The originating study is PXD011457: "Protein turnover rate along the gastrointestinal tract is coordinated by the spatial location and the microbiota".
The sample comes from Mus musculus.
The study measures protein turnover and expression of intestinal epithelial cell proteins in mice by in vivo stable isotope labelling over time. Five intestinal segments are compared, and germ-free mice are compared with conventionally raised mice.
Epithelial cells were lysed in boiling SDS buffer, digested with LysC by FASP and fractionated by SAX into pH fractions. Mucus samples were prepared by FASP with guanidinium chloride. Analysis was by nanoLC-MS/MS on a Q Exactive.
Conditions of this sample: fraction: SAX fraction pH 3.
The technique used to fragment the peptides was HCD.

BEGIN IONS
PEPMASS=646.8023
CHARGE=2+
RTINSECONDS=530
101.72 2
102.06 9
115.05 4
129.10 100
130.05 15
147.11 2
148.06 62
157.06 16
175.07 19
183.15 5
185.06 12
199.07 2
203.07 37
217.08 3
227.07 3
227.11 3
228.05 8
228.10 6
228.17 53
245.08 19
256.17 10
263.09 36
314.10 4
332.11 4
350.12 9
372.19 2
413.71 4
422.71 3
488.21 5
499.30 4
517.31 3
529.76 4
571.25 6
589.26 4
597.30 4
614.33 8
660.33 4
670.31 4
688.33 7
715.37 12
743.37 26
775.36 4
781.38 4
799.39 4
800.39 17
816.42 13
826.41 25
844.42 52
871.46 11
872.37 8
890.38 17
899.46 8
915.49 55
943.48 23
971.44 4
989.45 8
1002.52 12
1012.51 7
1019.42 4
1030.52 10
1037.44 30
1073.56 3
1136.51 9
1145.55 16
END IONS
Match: (+57.02)-VVSRDETVSDE
Confidence in the match: high
Mods: carbamidomethylation on the N-terminus | Chemical formula: C51H85N15O24 | Share of listed intensity explained: 81% | Backbone bonds with an ion: 9 of 10 | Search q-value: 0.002 | Source protein: Cytochrome P450 3A13 (Cyp3a13, Q64464) | Protein's organism: Mus musculus | Neutral mass: 1291.590 Da
Ions assigned:
  102.06 Imm-E
  129.10 a1
  130.05 y1-H2O
  148.06 y1
  175.07 int(SD-CO)
  185.06 int(SD-H2O)
  203.07 int(SD)
  228.17 a2
  245.08 y2-H2O
  256.17 b2
  263.09 y2
  332.11 y3-H2O
  350.12 y3
  372.19 b6^2
  413.71 b7-H2O^2
  422.71 b7^2
  488.21 int(SRDE)
  499.30 b4
  597.30 b5-NH3
  614.33 b5
  715.37 a6
  743.37 b6
  816.42 a7
  826.41 b7-H2O
  844.42 b7
  915.49 a8
  943.48 b8
  1002.52 a9
  1012.51 b9-H2O
  1019.42 y9-H2O
  1030.52 b9
  1037.44 y9
  1136.51 y10
  1145.55 b10